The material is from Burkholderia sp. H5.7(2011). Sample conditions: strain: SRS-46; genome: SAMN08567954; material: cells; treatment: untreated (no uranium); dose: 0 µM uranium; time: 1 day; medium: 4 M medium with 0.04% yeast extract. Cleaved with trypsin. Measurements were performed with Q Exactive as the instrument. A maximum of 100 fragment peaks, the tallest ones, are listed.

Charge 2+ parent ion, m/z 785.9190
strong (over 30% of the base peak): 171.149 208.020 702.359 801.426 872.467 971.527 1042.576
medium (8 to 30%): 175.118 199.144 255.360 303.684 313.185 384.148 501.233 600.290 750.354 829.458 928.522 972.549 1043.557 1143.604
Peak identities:
| m/z | ion |
|---|---|
| 175.118 | y1 +R |
| 702.359 | y6 |
| 801.426 | y7 +V |
| 872.467 | y8 +A |
| 971.527 | y9 +V |
| 1042.576 | y10 +A |
| 1143.604 | y11 +T |
| 199.144 | b2 +VV |
| 313.185 | b3 +N |
| 600.290 | b6 +DTA |
| 171.149 | a2 |
What it could be:
1) VVNDTAVAVNQGGK(+43.01)R (85%)
Mods: carbamylation on K14; Elemental formula: C64H111N23O23; Error: +0.7 ppm; Intensity explained: 68%; Cleavages seen: 9 of 14; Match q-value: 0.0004; Neutral mass: 1569.823 Da